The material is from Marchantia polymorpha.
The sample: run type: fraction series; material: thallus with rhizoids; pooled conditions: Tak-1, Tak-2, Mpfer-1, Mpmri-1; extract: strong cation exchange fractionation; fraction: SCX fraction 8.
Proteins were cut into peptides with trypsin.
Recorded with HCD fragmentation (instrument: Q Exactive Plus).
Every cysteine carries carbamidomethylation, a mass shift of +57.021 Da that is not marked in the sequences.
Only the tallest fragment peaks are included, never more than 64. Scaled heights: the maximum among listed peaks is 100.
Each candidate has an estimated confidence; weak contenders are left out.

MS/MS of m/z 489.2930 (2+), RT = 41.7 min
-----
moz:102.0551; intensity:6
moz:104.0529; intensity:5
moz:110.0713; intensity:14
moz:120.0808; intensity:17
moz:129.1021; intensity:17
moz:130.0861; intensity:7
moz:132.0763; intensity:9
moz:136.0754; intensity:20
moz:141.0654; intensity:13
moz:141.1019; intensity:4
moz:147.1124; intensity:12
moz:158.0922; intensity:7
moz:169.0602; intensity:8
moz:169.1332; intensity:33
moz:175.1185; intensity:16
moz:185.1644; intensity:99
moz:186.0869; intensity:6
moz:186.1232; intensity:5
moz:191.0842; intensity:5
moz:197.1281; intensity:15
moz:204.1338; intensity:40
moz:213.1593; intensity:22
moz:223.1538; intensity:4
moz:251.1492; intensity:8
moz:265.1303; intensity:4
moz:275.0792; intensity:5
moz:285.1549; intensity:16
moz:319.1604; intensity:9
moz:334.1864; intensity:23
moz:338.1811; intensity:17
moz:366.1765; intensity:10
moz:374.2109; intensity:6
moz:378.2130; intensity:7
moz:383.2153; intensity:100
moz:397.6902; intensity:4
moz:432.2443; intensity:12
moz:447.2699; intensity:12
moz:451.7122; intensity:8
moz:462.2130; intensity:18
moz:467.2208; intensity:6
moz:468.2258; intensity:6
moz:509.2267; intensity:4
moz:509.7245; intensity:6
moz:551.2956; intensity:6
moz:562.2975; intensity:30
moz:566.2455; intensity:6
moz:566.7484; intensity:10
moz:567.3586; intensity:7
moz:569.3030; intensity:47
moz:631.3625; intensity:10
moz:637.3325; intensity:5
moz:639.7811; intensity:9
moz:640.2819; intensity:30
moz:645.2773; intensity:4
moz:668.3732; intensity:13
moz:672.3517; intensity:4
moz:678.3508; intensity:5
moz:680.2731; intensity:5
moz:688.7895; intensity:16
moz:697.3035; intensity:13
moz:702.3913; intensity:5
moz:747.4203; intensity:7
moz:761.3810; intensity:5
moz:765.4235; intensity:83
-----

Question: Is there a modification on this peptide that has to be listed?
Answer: No, there is none to report.

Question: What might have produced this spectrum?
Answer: LVPVHIDGK
Confidence: 99%

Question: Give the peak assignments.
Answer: 110.0713 imm. H, 129.1021 y1-H2O, 130.0861 y1-NH3, 147.1124 y1, 169.1332 internal VP-CO, 185.1644 a2, 186.1232 y2-H2O, 197.1281 internal VP, 204.1338 y2, 213.1593 b2, 223.1538 internal HI-CO, 251.1492 internal HI, 285.1549 y5++, 319.1604 y3, 334.1864 internal PVH, 366.1765 internal HID, 374.2109 y7-H2O++, 383.2153 y7++, 432.2443 y4, 447.2699 internal PVHI, 551.2956 y5-H2O, 562.2975 internal PVHID, 569.3030 y5, 668.3732 y6, 747.4203 y7-H2O, 765.4235 y7

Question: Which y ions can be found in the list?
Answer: y1, y2, y3, y4, y5, y6 and y7.

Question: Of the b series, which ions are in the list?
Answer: b2.

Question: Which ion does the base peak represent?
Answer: The ion observed at m/z 383.2153 is y7++. It represents the last 7 residues (PVHIDGK), charge 2+.